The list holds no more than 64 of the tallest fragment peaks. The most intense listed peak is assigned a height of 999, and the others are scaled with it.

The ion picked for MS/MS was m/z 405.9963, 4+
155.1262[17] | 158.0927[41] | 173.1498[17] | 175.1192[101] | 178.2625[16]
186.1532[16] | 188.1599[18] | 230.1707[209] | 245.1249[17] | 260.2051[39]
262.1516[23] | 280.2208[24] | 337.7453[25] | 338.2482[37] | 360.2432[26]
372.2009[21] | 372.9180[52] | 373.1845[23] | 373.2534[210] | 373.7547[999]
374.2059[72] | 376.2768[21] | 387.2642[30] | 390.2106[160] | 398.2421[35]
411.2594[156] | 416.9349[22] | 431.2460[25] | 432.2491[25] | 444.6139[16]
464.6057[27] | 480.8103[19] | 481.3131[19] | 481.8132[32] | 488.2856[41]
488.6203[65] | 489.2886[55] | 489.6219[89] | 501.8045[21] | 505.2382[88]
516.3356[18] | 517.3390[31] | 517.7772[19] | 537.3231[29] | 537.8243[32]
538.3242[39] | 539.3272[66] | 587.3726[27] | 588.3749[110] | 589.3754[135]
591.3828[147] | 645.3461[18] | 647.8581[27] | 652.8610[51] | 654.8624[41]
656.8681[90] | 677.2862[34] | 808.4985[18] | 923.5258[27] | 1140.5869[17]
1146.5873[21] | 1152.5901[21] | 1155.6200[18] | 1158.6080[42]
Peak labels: 175.1192 (y1 +R), 262.1516 (y2 +S), 390.2106 (y3 +Q), 505.2382 (y4 +D), 677.2862 (y6 +GD), 517.7772 (y7^2 +K[TMT6plex]), 372.9180 (b4^3), 411.2594 (b5^3 +D), 158.0927 (y1-17), 245.1249 (y2-17), 372.2009 (y3-18), 373.1845 (y3-17), 230.1707 (intact tag)
Candidate: [TMT6plex]-K[TMT6plex]K[TMT6plex]GDDQSR (confident)
PTMs: a TMT 6/10/11-plex tag on the N-terminus, a TMT 6/10/11-plex tag on K1 and a TMT 6/10/11-plex tag on K2 | Chemical formula: C60[13C]12H124N17[15N]3O21 | Error: -0.2 ppm | Explained intensity: 23% | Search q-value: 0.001 | Protein match: T-complex protein 1 subunit gamma (Cct3, G3HG83) | Species: Cricetulus griseus | Precursor neutral mass: 1619.956 Da | Order not fixed by the main ion series: G3-D4

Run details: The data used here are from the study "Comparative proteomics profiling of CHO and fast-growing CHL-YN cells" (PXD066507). Material from Cricetulus griseus was analysed. Recorded for this sample: tmt channels: CHO-K1-IgG cells, CHL-YN-IgG cells, lung tissue (triplicates); fraction: 12. The protease here was trypsin. Data were collected with HCD fragmentation on Orbitrap Fusion Lumos.